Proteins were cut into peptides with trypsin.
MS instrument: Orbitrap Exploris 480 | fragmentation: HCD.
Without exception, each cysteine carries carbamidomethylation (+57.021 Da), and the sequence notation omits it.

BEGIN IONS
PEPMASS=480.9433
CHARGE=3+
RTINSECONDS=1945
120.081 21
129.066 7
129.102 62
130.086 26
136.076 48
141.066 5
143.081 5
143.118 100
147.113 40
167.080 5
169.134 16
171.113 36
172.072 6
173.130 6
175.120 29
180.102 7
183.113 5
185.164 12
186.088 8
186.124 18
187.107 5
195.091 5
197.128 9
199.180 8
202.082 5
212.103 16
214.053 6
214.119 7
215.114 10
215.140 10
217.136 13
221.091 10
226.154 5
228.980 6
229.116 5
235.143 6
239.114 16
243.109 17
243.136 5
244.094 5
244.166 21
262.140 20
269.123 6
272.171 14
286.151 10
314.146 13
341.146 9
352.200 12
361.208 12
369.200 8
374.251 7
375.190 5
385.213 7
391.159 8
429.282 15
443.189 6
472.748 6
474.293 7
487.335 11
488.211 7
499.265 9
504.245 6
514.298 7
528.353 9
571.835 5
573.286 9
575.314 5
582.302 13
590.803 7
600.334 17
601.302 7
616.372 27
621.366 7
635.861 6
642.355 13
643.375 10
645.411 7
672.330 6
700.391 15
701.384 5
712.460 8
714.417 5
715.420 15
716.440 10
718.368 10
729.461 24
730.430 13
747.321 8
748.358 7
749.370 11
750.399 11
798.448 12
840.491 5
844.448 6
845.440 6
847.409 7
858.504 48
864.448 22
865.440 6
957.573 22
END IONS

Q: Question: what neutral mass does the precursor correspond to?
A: (m/z − 1.00728) × 3 = 1439.808 Da.

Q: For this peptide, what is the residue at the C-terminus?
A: It is arginine (R).

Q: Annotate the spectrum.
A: a2 (143.118), y7 (858.504), b2 (171.113), y1 (175.120), y5 (616.372), y6 (729.461), y8 (957.573), int AGGG (243.109), y12(2+) (600.334), y4 (487.335), int AGG (186.088), y3 (374.251), y13(2+) (635.861), int GGG (172.072), y7-H2O (840.491), y11(2+) (571.835)

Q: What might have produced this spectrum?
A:
1) AVAGGGAVEIEIAKR	99%
Looks chimeric with: PNEFLVDK/2 at m/z 481.25, with y1 (147.113), b2 (212.103), y2 (262.140), b3 (341.146), y3 (361.208), y4 (474.293), b4 (488.211), y6 (750.399), y7 (864.448)